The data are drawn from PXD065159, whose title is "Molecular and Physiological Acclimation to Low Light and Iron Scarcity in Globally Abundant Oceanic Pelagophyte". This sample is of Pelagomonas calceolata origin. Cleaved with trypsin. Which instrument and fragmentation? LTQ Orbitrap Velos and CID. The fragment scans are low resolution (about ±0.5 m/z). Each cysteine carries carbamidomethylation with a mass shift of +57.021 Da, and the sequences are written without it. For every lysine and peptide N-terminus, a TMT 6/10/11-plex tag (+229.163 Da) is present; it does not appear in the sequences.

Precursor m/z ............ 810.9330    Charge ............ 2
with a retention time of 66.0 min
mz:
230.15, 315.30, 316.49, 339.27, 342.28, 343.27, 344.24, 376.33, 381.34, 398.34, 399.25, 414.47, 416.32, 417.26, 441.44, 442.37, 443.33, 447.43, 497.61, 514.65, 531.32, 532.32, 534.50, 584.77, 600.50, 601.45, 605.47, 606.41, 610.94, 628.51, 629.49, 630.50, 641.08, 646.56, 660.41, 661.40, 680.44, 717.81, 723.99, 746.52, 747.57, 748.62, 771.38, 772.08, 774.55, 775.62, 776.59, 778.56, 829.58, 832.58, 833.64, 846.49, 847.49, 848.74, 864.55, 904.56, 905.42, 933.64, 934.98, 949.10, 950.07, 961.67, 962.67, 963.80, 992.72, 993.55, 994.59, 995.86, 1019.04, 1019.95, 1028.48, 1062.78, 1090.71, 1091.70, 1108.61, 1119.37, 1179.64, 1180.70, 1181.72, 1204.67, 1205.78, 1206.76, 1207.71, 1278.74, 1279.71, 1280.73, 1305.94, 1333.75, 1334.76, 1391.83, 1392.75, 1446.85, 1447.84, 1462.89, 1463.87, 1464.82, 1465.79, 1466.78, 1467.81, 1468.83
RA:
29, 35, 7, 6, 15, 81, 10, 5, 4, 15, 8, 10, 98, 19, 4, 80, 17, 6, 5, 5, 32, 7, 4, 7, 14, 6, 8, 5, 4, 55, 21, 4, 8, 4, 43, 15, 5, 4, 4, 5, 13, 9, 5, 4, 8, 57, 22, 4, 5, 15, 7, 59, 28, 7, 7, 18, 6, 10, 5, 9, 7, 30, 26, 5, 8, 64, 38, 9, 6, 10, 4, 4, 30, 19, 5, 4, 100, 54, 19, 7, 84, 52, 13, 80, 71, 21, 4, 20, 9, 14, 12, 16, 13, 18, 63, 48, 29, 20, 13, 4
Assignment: IVWFGEEDQLR - 0.99
Formula: C72[13C]4H114N17[15N]O21 | Theoretical neutral mass: 1619.8510 Da | Precursor mass error: +0.2 ppm | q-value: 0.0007 | Measured neutral mass: 1619.851 Da | Stretches of unproven order: none
Assigned peaks: a1 315.30 | b1 343.27 | y3-H2O 398.34 | a2 414.47 | y3 416.32 | y3 13C 417.26 | b2 442.37 | b2 13C 443.33 | y4 531.32 | y4 13C 532.32 | a3 600.50 | b3 628.51 | b3 13C 629.49 | y5 660.41 | y5 13C 661.40 | a4 747.57 | y6-H2O 771.38 | b4 775.62 | b4 13C 776.59 | b5 832.58 | b5 13C 833.64 | y7 846.49 | y7 13C 847.49 | a6 933.64 | b6 961.67 | y8 993.55 | y8 13C 994.59 | b7 1090.71 | b7 13C 1091.70 | y9 1179.64 | y9 13C 1180.70 | b8 1205.78 | b8 13C 1206.76 | y10 1278.74 | y10 13C 1279.71 | b9 1333.75 | b9 13C 1334.76 | b10 1446.85 | b10 13C 1447.84